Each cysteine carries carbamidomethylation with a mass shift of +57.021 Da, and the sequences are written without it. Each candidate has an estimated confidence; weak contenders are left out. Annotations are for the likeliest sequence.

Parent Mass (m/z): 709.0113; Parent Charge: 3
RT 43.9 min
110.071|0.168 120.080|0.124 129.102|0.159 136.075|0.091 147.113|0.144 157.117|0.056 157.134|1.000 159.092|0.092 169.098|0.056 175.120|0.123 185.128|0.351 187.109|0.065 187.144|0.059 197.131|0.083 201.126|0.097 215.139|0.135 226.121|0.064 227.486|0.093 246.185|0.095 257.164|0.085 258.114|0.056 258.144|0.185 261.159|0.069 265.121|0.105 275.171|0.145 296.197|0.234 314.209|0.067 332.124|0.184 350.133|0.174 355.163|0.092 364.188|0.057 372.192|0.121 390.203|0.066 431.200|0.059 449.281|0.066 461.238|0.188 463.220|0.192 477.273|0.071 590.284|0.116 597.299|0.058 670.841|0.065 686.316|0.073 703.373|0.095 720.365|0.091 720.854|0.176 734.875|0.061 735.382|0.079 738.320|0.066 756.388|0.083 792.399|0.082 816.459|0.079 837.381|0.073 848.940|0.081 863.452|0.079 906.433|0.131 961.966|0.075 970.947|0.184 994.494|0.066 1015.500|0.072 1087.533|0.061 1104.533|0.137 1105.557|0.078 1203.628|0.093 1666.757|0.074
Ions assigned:
  110.071 Imm-H
  129.102 y1-H2O
  147.113 y1
  157.134 a2
  185.128 b2
  257.164 y2-H2O
  258.144 y2-NH3
  275.171 y2
  372.192 y3-H2O
  390.203 y3
  461.238 y4
  590.284 y5
  670.841 y11^2
  703.373 y6
  734.875 y13^2
  735.382 y13^2 iso1
  792.399 y14^2
  816.459 y7
  848.940 y15^2
  906.433 y16^2
  961.966 y17-H2O^2
  970.947 y17^2
  1087.533 y9-NH3
  1104.533 y9
  1203.628 y10
Top hit: AIEDLDGAHVCQLLEADQK (confidence 0.99)
Mods: only the fixed ones
Formula: C89H145N25O33S
Calculated monoisotopic mass: 2124.0157 Da
Bonds covered: 15 of 18
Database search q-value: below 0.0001
Protein's organism: Bos taurus
Order taken from the database: A1-I2, G7-A8, C11-Q12

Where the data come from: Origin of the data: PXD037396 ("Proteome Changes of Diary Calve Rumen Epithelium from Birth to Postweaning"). Species of origin: Bos taurus. Sample conditions: strain: Holstein; material: rumen epithelium. The protease here was trypsin. Fragmentation was carried out by HCD, with Q Exactive HF as the instrument.